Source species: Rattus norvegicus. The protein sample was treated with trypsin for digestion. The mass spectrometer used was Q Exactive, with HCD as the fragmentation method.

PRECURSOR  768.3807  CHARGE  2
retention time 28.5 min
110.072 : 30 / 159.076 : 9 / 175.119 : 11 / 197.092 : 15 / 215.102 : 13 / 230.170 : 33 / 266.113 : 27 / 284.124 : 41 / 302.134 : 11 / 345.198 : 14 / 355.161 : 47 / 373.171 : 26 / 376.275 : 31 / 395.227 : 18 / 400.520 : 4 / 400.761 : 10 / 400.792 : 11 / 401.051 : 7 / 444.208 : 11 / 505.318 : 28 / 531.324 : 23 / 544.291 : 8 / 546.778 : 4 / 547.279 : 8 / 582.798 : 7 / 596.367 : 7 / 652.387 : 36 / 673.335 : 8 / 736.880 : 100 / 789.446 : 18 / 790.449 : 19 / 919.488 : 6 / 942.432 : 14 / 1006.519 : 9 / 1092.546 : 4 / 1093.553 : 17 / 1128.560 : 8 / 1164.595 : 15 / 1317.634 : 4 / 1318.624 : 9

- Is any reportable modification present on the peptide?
  Yes, the peptide is modified: acetylation on the N-terminus and a TMT 6/10/11-plex tag on K12.

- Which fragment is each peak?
  110.072: H immonium
159.076: internal SA
197.092: b2-H2O
215.102: b2
230.170: tag ion
284.124: b3-H2O
302.134: b3
355.161: b4-H2O
373.171: b4
376.275: y1
444.208: b5
505.318: y2
546.778: y7++
652.387: y3
789.446: y4
1092.546: y7

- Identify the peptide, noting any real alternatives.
  [+42.0106]-ATSAASSEHFEK[+229.1629]
Est. probability: 99%

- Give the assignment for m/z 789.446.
  The m/z 789.446 peak is y4, meaning the last 4 residues (HFEK), charge 1+.